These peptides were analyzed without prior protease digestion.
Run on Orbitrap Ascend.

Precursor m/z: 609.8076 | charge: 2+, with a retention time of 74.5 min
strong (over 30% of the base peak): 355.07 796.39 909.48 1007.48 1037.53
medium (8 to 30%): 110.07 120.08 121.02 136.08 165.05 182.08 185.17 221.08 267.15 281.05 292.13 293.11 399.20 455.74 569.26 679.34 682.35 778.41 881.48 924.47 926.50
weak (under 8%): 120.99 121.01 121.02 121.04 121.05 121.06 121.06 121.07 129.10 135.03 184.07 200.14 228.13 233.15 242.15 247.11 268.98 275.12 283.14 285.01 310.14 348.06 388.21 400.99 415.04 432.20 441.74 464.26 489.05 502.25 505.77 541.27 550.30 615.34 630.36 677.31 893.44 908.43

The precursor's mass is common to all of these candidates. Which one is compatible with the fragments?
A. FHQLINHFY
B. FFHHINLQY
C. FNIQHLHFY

(B)

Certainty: almost certain, 99%
Matched peaks:
mz,ion
909.48,b7
796.39,b6
1037.53,b8
120.08,immonium F
881.48,a7
293.11,y2-NH3
682.35,b5
136.08,immonium Y
292.13,y2-H2O
569.26,b4
267.15,a2
182.08,y1
924.47,y7
110.07,immonium H
432.20,b3
541.27,a4
502.25,int(HHIN)
242.15,int(LQ)
310.14,y2
228.13,int(IN)
200.14,int(IN-CO)
388.21,int(HHI)
275.12,int(HH)